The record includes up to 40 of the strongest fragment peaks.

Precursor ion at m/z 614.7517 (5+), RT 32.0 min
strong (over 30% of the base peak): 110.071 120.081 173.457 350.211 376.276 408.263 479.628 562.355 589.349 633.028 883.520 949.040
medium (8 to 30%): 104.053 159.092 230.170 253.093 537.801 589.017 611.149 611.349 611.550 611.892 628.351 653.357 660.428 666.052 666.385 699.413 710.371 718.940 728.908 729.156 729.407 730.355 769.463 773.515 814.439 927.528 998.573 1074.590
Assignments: {"104.053": "imm M", "110.071": "imm H", "120.081": "imm F", "159.092": "imm W", "230.170": "tag ion", "253.093": "int DH", "350.211": "y3^2", "376.276": "y1", "408.263": "b4^3", "479.628": "b6^3", "537.801": "y6^2", "562.355": "y2", "589.349": "b9^3", "611.149": "parent-H2O^5", "611.349": "parent-NH3^5", "611.550": "parent-NH3^5 iso1", "611.892": "b4^2", "633.028": "b10^3", "666.052": "b11^3", "666.385": "b11^3 iso1", "699.413": "y3", "710.371": "y9^2", "718.940": "b6^2", "769.463": "b7^2", "814.439": "y4", "883.520": "b9^2", "927.528": "y5", "949.040": "b10^2", "998.573": "b11^2", "1074.590": "y6"}
Likeliest peptide: (tmt)-K(tmt)K(tmt)YDVDTLDMVFLDHWK(tmt)
Match confidence: 99%
Other contenders: none
Mods: a TMT 6/10/11-plex tag on the N-terminus, a TMT 6/10/11-plex tag on K1, a TMT 6/10/11-plex tag on K2 and a TMT 6/10/11-plex tag on K17
Calculated monoisotopic mass: 3068.7180 Da
Explained intensity: 85%
Cleavages seen: 12 of 16
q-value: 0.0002
Species: Homo sapiens

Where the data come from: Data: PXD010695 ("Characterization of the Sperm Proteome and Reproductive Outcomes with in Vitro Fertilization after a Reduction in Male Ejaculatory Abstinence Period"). The specimen is from Homo sapiens. Experimental condition: material: sperm from semen; clinical group: normal. Digestion enzyme: trypsin. Instrument and fragmentation method: Orbitrap Fusion, HCD.